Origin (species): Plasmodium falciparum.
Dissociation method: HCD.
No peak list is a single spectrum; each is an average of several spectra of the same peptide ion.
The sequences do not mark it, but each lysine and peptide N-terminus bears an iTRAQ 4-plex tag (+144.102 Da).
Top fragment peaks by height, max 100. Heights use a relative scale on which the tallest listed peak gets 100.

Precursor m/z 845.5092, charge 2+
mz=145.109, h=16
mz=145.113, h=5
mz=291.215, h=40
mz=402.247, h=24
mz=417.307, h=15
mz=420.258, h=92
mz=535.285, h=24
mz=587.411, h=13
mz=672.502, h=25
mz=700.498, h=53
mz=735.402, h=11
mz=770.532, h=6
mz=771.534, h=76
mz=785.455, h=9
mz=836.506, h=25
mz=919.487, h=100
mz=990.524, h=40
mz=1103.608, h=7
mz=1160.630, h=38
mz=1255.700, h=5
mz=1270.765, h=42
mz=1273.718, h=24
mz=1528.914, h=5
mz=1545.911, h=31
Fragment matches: 145.109 = whole tag; 291.215 = y1; 402.247 = y2-H2O; 417.307 = b1; 420.258 = y2; 535.285 = y3; 587.411 = b3; 672.502 = a4; 700.498 = b4; 735.402 = y5; 771.534 = b5; 836.506 = precursor-H2O 2+; 919.487 = y7; 990.524 = y8; 1103.608 = y9; 1160.630 = y10; 1255.700 = y11-H2O; 1270.765 = b10; 1273.718 = y11
Assignment: KLGLAPSSIDEK
Confidence: 99%
Matched intensity: 92% | Cleavages seen: 9 of 11 | Order not shown by the fragments: P6-S7, S8-I9